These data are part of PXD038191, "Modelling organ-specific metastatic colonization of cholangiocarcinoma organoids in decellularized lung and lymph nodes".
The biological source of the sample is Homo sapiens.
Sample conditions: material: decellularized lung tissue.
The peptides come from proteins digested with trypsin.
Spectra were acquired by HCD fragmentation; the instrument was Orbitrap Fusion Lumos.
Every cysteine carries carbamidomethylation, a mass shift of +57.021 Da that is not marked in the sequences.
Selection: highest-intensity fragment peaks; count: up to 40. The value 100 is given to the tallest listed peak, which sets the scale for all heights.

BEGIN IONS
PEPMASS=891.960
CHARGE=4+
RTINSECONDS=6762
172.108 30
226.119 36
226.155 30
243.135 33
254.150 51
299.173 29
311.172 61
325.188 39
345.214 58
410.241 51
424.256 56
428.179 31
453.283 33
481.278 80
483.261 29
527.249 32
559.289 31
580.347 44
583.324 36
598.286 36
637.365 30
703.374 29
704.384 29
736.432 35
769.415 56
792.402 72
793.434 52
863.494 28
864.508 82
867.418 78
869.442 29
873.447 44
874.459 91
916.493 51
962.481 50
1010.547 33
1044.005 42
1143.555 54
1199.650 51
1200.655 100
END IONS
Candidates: {"LEIGQDLIQVAVAQYADTVRPEFYFN(deam)THPTK": "80%"}
Peaks accounted for:
mz,ion
243.14,b2
299.17,int IGQ
345.21,y3
583.32,y5
769.42,b7
869.44,y14²⁺
962.48,y16²⁺
1010.55,b9
1044.01,y17²⁺
1143.56,y19²⁺